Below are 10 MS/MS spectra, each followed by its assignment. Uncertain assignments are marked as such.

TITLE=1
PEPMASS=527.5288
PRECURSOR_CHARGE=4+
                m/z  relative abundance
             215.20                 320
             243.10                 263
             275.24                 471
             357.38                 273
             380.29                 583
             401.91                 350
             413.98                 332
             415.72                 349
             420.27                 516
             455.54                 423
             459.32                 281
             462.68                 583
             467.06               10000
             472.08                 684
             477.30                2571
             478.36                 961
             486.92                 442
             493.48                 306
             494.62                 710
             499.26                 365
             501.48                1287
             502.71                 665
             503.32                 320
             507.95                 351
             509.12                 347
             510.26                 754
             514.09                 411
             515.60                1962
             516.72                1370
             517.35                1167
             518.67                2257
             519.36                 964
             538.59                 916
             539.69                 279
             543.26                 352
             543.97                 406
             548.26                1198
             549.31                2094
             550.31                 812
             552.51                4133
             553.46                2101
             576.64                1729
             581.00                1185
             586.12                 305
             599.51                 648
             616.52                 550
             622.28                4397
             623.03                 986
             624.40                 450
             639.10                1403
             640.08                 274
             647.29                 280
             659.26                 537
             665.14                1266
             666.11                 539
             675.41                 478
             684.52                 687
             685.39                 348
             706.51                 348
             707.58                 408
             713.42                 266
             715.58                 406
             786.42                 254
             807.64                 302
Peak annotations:
549.31 y4
639.10 y11²⁺
576.64 y15³⁺
622.28 y16³⁺ +H
243.10 b2 +LE
380.29 b3 +H
501.48 b9²⁺
477.30 b13³⁺
552.51 b15³⁺ +KP
675.41 b6-H2O
215.20 a2
665.14 b12²⁺ or y17³⁺
550.31 y4+i
Peptide matches:
1. LEHLSLHGNPVMTKPNYR picked at isotope +1 | near certain

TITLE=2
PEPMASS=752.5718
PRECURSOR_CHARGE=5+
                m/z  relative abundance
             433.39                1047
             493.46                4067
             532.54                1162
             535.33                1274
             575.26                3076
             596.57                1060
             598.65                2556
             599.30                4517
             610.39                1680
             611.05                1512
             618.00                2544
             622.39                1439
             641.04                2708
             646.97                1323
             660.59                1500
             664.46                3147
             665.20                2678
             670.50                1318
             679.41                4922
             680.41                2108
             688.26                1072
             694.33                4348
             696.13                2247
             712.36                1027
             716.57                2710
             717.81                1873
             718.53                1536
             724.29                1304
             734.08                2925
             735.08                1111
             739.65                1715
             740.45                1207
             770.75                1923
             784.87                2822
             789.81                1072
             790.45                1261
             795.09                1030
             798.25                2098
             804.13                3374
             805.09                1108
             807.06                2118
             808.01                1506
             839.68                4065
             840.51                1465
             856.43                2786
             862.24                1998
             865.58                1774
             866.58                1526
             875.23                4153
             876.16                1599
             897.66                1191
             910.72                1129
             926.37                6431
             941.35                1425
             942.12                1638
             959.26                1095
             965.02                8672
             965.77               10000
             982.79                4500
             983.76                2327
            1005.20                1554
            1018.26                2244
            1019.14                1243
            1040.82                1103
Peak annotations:
535.33 y5
622.39 y6 +S
679.41 y7 +G
865.58 y8 +W
804.13 y16²⁺
839.68 y17²⁺ +A
875.23 y18²⁺ +A
910.72 y19²⁺ +A
982.79 y21²⁺ +GS
1018.26 y22²⁺ +A
734.08 b14²⁺
897.66 b17²⁺ +QQA
926.37 b18²⁺ +G
1005.20 b20²⁺ +SA
1040.82 b21²⁺ +A
694.33 b21³⁺
965.02 b30³⁺
798.25 b8 or b15²⁺
680.41 y7+i
Peptide matches:
1. KPQDNGSASEKPVQQQAGSAAAESAKPTGAWGSGPSFK picked at isotope +2 | likely
2. KPQDN[+0.9840]GSASEKPVQQQAGSAAAESAKPTGAWGSGPSFK picked at isotope +1 | long shot

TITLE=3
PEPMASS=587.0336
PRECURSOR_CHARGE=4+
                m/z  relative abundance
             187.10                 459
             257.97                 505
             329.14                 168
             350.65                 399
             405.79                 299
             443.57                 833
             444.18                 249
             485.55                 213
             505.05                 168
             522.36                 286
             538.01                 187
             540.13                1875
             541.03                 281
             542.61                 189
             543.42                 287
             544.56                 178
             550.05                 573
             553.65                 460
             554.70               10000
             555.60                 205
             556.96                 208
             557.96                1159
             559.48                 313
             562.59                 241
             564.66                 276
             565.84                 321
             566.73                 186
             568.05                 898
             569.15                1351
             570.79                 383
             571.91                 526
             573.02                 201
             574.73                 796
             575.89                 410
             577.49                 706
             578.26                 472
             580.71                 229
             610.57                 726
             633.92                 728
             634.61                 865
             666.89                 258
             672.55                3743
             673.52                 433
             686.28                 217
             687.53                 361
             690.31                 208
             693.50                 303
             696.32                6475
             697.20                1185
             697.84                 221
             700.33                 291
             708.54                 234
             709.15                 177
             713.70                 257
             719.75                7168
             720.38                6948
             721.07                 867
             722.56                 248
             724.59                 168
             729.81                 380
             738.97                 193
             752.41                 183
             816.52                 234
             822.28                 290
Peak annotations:
700.33 y8
443.57 y14³⁺
672.55 y21³⁺
696.32 y22³⁺ +A
719.75 y23³⁺ +A
187.10 b2 +DA
257.97 b3 +A
444.18 b5 +AD
Peptide matches:
1. DAAADAGEAKDDKDAAKPADGAAAK picked at isotope +2 | near certain

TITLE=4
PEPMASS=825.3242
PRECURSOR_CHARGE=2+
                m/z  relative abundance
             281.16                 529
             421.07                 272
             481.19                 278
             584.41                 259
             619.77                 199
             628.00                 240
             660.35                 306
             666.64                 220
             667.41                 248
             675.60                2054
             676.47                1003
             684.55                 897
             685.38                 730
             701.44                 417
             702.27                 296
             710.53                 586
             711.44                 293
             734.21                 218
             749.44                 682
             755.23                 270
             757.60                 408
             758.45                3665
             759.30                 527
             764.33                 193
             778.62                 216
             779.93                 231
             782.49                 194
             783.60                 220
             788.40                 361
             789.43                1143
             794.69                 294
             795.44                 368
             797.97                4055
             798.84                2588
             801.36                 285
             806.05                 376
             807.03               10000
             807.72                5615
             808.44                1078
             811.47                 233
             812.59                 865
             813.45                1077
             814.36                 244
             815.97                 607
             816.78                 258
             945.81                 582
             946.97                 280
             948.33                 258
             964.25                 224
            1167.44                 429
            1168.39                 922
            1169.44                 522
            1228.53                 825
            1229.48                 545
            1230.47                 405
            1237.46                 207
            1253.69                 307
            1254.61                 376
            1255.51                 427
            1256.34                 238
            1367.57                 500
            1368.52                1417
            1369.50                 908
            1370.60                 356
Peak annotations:
281.16 y2 +FD
481.19 y4 +SL
701.44 b6
1167.44 b10
1254.61 b11 +S
1367.57 b12 +L
667.41 y6-H2O
788.40 a7
Peptide matches:
1. EPSEEEDM[+15.9949]GFSLFD picked at isotope +2 | very likely

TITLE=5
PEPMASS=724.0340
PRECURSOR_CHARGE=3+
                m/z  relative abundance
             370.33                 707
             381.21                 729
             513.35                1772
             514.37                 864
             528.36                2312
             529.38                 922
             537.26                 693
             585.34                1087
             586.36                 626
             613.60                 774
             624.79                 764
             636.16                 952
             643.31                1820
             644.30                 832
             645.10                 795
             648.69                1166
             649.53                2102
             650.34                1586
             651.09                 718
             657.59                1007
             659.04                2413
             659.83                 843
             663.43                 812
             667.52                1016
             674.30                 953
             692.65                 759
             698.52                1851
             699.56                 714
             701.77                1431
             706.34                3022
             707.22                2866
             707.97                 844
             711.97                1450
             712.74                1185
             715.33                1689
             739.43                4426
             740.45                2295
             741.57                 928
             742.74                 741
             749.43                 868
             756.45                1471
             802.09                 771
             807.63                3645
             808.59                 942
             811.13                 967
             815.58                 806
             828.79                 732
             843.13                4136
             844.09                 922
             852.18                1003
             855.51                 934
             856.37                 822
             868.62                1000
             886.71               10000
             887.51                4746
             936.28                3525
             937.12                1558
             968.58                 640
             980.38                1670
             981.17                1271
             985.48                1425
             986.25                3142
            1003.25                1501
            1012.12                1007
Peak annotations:
528.36 y4
643.31 y5 +D
855.51 y7 +VL
807.63 y15²⁺
843.13 y16²⁺ +A
886.71 y17²⁺ +S
936.28 y18²⁺ +V
985.48 y19²⁺ +V
381.21 b4-NH3
968.58 b10-H2O
370.33 a4
698.52 b15-H2O²⁺ or y13-H2O²⁺
739.43 b8-NH3 or y6-NH3
756.45 y6 or b8
1012.12 b20²⁺ or y20-H2O²⁺
644.30 y5+i
Peptide matches:
1. QAVVSAEATEAGEAVLDPFHK picked at isotope +1 | near certain

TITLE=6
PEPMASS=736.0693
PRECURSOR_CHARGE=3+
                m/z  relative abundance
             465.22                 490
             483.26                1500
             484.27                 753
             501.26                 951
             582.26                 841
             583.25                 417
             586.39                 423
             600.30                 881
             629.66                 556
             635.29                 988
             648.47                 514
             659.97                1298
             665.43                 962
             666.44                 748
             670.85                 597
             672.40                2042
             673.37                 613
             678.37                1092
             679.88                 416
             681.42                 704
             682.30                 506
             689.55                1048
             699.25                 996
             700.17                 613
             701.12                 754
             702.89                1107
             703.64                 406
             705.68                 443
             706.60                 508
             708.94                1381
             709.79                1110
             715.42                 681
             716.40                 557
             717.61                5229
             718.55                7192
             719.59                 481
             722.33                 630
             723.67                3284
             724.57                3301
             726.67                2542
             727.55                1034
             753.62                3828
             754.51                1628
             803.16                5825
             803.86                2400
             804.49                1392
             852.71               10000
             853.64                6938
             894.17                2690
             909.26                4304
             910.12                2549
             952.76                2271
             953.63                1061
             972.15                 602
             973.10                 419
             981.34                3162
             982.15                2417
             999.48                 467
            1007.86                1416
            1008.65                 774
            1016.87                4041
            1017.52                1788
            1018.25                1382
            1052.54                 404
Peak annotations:
753.62 y12²⁺
803.16 y13²⁺ +V
852.71 y14²⁺ +V
909.26 y15²⁺ +L
952.76 y16²⁺ +S
981.34 y17²⁺ +G
1016.87 y18²⁺ +A
678.37 y18³⁺
501.26 b6
600.30 b7 +V
699.25 b8 +V
483.26 b6-H2O
582.26 b7-H2O
681.42 b8-H2O
583.25 b7-H2O+i
Peptide matches:
1. ATAGSLVVPIFFKEPMNINR picked at isotope +2 | very likely

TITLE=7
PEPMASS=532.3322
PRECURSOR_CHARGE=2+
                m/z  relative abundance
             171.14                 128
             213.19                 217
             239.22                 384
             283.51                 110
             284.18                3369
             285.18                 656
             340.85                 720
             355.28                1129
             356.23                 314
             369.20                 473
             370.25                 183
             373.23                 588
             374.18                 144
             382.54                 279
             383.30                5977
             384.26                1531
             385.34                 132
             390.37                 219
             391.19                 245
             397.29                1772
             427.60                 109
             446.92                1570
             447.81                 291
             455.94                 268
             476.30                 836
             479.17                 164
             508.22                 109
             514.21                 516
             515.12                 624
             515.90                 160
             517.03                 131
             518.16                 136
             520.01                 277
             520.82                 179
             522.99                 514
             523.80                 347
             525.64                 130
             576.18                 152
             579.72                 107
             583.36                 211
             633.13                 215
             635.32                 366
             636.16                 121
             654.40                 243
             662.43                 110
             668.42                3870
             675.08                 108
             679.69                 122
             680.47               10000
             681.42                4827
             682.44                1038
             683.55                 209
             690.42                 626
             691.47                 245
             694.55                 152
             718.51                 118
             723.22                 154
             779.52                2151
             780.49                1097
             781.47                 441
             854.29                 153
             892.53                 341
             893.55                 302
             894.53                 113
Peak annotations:
373.23 y3 +PEK
583.36 y5 +PL
680.47 y6 +P
340.85 y6²⁺
779.52 y7 +V
390.37 y7²⁺
892.53 y8 +I
446.92 y8²⁺
284.18 b3 +GLI
383.30 b4 +V
690.42 b7 +PPL
355.28 a4
522.99 precursor-H2O²⁺
374.18 y3+i
384.26 b4+i
681.42 y6+i
691.47 b7+i
780.49 y7+i
Peptide matches:
1. GLIVPPLPEK picked at isotope +1 | near certain

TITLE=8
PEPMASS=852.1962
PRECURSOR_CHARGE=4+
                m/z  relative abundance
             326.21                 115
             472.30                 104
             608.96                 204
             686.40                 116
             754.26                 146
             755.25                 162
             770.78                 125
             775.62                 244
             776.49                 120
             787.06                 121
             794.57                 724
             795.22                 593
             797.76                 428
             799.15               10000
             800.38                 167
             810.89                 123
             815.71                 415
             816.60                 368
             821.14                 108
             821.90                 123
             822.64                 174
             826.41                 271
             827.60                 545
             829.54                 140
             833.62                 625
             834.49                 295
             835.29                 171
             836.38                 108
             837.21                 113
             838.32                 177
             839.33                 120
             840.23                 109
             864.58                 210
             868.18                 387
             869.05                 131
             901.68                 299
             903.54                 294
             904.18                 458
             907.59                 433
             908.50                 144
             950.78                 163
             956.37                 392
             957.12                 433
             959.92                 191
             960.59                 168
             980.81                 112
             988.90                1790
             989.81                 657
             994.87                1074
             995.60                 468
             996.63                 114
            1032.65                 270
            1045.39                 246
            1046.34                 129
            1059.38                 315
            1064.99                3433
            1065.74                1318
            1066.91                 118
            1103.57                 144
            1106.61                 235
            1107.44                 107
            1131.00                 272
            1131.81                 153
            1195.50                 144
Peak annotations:
827.60 y7
775.62 y13²⁺
868.18 y15²⁺ +NA
903.54 y16²⁺ +A
988.90 y18²⁺ +GL
1045.39 y19²⁺ +L
956.37 y26³⁺
994.87 y27³⁺ +D
1064.99 y29³⁺ +PI
Peptide matches:
1. VNPIDFENSEGNLGLANALMDHLINKLPISR picked at isotope +1 | very likely
2. VNPIDFENSEGNLGLAN[+0.9840]ALMDHLINKLPISR | long shot

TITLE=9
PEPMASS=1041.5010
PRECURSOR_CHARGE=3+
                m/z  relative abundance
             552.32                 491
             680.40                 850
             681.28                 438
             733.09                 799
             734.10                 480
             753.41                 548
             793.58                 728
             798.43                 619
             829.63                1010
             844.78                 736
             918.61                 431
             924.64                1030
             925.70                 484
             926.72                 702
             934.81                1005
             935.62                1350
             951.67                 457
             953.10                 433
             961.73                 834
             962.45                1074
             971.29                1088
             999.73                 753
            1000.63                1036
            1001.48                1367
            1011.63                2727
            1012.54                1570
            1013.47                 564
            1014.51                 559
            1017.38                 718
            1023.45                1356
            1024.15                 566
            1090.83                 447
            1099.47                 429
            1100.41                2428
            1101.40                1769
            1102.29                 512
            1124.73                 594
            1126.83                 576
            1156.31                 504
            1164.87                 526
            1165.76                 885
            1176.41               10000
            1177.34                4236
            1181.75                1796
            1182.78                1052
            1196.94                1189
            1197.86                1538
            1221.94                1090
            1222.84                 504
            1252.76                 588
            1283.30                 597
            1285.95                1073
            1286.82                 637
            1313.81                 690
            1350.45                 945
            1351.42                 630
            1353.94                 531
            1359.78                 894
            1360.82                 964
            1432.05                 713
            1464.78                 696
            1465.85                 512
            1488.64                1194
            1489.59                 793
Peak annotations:
552.32 y4
680.40 y5 +Q
793.58 y6 +L
924.64 y7 +M
1011.63 y8 +S
1124.73 y9 +L
1181.75 y10 +G
1252.76 y11 +A
1353.94 y12 +T
961.73 b9
935.62 b17²⁺
971.29 b18²⁺ +A
999.73 b19²⁺ +G
1221.94 b23²⁺
1285.95 b24²⁺ +Q
1350.45 b25²⁺ +E
1464.78 y13-H2O
1360.82 y24-H2O²⁺
681.28 y5+i
925.70 y7+i
1012.54 y8+i
1182.78 y10+i
Peptide matches:
1. KVVGC[+57.0215]SC[+57.0215]AVITDYGEETAGLSMLQEYLK picked at isotope +1 | near certain

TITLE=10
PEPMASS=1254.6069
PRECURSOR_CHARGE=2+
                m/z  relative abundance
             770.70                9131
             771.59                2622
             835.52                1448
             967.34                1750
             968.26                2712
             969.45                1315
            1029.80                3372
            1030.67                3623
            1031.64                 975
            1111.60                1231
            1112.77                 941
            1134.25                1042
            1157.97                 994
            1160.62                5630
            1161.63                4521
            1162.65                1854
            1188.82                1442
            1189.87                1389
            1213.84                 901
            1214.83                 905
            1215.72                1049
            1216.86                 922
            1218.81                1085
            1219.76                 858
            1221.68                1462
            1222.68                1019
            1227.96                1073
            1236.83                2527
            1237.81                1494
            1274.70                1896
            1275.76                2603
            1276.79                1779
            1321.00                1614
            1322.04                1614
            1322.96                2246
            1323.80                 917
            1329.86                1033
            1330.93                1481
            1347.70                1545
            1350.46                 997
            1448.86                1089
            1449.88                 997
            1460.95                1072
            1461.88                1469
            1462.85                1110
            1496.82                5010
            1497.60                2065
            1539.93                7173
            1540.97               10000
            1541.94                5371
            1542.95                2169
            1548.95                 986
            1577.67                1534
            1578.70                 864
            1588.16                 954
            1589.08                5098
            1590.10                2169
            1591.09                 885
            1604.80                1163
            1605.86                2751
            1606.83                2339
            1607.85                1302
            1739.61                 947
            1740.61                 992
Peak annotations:
835.52 y8
1160.62 y11 +PEV
1275.76 y12 +N[+0.9840]
1461.88 y13 +W
1548.95 y14 +S
1605.86 y15 +G
1347.70 b13
1214.83 b12-H2O
1161.63 y11+i
1276.79 y12+i
1462.85 y13+i
1606.83 y15+i
Peptide matches:
1. M[+15.9949]AVVAEATLGSWN[+0.9840]PEVEFAGNAAR picked at isotope +1 | toss-up
2. M[+15.9949]AVVAEATLGSWNPEVEFAGNAAR picked at isotope +2 | long shot

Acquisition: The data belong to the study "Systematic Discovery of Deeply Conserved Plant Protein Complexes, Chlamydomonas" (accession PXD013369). Sample: Chlamydomonas reinhardtii. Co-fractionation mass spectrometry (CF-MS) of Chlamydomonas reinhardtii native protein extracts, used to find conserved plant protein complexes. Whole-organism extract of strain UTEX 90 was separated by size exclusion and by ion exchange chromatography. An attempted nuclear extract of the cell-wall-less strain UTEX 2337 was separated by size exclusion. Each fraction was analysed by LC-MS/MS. For digestion, trypsin was used. Low-resolution MS/MS; allow 0.5 m/z on fragment masses.